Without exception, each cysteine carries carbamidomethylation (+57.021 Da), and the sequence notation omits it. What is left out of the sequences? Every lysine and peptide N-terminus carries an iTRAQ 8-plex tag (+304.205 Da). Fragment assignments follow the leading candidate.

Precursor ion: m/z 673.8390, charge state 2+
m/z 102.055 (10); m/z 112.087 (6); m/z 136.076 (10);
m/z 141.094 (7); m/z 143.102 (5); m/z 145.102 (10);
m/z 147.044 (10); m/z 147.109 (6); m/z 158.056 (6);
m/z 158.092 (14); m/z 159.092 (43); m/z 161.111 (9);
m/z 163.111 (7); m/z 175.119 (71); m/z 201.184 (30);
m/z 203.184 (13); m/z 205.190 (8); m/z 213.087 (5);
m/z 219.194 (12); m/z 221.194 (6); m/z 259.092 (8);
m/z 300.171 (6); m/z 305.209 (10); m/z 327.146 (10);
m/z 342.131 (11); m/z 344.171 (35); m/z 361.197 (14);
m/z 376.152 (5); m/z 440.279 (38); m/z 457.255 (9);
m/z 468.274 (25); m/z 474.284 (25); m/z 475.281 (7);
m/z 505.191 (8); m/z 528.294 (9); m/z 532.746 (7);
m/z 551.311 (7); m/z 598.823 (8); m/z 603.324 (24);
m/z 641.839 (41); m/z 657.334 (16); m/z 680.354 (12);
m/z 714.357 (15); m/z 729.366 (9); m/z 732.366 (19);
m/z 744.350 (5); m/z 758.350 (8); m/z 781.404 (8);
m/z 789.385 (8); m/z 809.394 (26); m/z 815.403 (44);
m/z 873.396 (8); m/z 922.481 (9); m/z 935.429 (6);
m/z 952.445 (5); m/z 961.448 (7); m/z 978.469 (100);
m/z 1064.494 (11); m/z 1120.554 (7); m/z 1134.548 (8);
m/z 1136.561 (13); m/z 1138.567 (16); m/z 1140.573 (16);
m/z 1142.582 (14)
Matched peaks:
175.12  y1
361.20  y2
474.28  y3
603.32  y4
732.37  y5
468.27  b1
744.35  b3
873.40  b4
158.09  y1-NH3
344.17  y2-NH3
457.26  y3-NH3
714.36  y5-H2O
815.40  y6-CH4SO
551.31  b2-CH4SO
680.35  b3-CH4SO
809.39  b4-CH4SO
922.48  b5-CH4SO
440.28  a1
641.84  precursor-CH4SO++
102.06  imm(E)
112.09  imm(R-NH3)
136.08  imm(Y)
159.09  imm(W)
Shortlist:
1. YM[+15.9949]EELWR (prob. 99%)
Calculated monoisotopic mass: 1345.6643 Da | Intensity explained: 52% | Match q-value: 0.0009 | Protein: Ribosomal protein L15 (PTTT1_LOCUS44584, A0A8J9SUR5) | Protein positions: 6-12 | Protein's organism: Phaeodactylum tricornutum

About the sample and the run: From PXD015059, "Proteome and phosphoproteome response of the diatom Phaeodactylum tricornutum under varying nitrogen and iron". The sample under study is from Phaeodactylum tricornutum. Sample conditions: material: cells. The peptides result from digestion with trypsin. Spectra were acquired on LTQ Orbitrap Velos.